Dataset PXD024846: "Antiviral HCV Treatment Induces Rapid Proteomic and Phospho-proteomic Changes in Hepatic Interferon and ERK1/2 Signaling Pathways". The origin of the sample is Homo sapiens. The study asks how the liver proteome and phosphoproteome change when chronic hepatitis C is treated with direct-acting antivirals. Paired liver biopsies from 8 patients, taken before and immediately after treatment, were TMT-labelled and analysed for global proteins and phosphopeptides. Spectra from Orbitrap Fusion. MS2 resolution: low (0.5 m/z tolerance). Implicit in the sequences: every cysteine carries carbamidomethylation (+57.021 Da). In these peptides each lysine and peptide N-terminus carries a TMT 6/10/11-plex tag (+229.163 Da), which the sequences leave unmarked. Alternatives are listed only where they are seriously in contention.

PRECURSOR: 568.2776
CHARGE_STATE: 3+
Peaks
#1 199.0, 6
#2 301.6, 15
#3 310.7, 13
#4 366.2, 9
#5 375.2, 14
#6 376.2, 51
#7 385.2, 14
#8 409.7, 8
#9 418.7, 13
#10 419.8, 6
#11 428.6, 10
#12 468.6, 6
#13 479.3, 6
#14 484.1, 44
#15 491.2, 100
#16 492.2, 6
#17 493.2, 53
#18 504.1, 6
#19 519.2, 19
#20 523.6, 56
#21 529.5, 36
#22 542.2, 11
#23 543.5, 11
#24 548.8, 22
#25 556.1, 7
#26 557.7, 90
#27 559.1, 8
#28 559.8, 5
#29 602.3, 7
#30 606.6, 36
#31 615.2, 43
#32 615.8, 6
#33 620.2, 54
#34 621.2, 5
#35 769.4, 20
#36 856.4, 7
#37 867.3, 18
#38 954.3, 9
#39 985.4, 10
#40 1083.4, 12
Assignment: VELS[Phospho]ESEEDK (confident, 99%)
Modified residues: phosphorylation on S4
Elemental formula: C63[13C]8H118N13[15N]2O30P
Calculated monoisotopic mass: 1701.8116 Da
Protein match: Serine/arginine repetitive matrix protein 1 (SRRM1, Q8IYB3)
Protein's organism: Homo sapiens
Observed mass: 1701.811 Da
Stretches of unproven order: V1-E5
Peak assignments: 310.7: y3^2 | 375.2: y4^2 | 376.2: y1 | 385.2: b5-98^2 | 409.7: y5-18^2 | 418.7: y5^2 | 428.6: b6-98^2 | 468.6: b6-18^2 | 491.2: y2 | 492.2: y2 isotope | 493.2: b7-98^2 | 542.2: b7^2 | 557.7: b8-98^2 | 602.3: y3-18 | 606.6: b8^2 | 615.2: b9-98^2 | 620.2: y3 | 621.2: y3 isotope | 769.4: b5-98 | 856.4: b6-98 | 867.3: b5 | 954.3: b6 | 985.4: b7-98 | 1083.4: b7